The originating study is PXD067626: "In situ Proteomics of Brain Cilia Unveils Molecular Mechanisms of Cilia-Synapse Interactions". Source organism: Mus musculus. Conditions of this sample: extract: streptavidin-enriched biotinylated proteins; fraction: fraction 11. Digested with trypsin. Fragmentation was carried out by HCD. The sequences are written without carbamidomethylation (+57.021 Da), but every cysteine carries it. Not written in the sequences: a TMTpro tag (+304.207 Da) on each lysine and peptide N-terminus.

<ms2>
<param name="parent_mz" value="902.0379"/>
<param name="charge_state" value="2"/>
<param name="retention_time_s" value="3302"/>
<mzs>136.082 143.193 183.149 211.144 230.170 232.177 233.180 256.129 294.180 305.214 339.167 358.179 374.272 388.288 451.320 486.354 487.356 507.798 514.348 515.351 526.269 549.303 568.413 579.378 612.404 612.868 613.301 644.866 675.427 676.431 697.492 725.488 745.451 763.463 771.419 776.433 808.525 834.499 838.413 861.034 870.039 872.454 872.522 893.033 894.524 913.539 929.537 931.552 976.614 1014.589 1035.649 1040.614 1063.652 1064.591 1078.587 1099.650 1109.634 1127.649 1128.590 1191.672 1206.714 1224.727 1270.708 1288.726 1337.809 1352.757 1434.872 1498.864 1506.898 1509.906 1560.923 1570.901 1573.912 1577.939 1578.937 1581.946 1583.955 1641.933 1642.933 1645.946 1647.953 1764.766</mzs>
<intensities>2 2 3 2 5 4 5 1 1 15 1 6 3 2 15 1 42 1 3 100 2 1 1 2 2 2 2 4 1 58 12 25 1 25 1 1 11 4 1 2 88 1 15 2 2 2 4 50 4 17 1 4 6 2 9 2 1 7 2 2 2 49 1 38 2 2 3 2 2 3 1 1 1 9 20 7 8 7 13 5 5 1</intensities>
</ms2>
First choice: PIPIM[+15.9949]PASPQK
Certainty: confident
Modified residues: oxidation on M5
Molecular formula: C70[13C]14H141N15[15N]4O21S
Mass error: -0.5 ppm
Matched intensity: 82%
Bonds covered: 9 of 10
Protein match: Dynamin-1-like protein (Dnm1l, Q8K1M6)
Species: Mus musculus
Observed mass: 1802.061 Da
Matched peaks: 183.149 int IP-CO, 211.144 int IP, 256.129 int PAS, 305.214 whole tag, 358.179 int PIM[+15.9949], 374.272 a1, 451.320 y1, 487.356 a2, 515.351 b2, 526.269 int PIM[+15.9949]PA, 579.378 y2, 612.404 b3, 612.868 y9-CH4SO(2+), 613.301 int PIM[+15.9949]PAS, 644.866 y9(2+), 676.431 y3, 697.492 a4, 725.488 b4, 745.451 y4-H2O, 763.463 y4, 808.525 b5-CH4SO, 834.499 y5, 870.039 parent-CH4SO(2+), 872.522 b5, 893.033 parent-H2O(2+), 913.539 y6-H2O, 931.552 y6, 976.614 b7-CH4SO, 1014.589 y7-CH4SO, 1040.614 b7, 1063.652 b8-CH4SO, 1078.587 y7, 1099.650 a8, 1109.634 b8-H2O, 1127.649 b8, 1191.672 y8, 1224.727 y9-CH4SO, 1270.708 y9-H2O, 1288.726 y9, 1337.809 y10-CH4SO, 1352.757 b10